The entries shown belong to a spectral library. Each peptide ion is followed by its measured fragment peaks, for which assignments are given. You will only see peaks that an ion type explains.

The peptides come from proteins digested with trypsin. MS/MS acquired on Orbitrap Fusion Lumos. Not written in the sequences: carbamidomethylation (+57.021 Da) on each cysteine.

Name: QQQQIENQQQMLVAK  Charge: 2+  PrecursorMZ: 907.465
101.07(34%) [a1]
129.10(25%) [y1-H2O]
130.09(16%) [y1-NH3]
147.11(31%) [y1]
200.14(11%) [y2-H2O]
218.15(62%) [y2]
239.11(47%) [b2-H2O]
240.10(99%) [b2-NH3]
245.13(11%) [int(ML)]
257.12(99%) [b2]
317.22(31%) [y3]
367.17(20%) [b3-H2O]
368.16(100%) [b3-NH3]
385.18(66%) [b3]
430.30(33%) [y4]
495.23(25%) [b4-H2O]
496.21(67%) [b4-NH3]
513.24(21%) [b4]
561.34(22%) [y5]
608.31(20%) [b5-H2O]
609.30(27%) [b5-NH3]
672.37(11%) [y6-NH3]
689.41(12%) [y6]
737.36(19%) [b6-H2O]
800.44(10%) [y7-NH3]
817.47(11%) [y7]
979.46(17%) [b8-H2O]
980.44(13%) [b8-NH3]
1059.56(37%) [y9]
1188.61(48%) [y10]
1301.69(20%) [y11]
Confidence: 0.99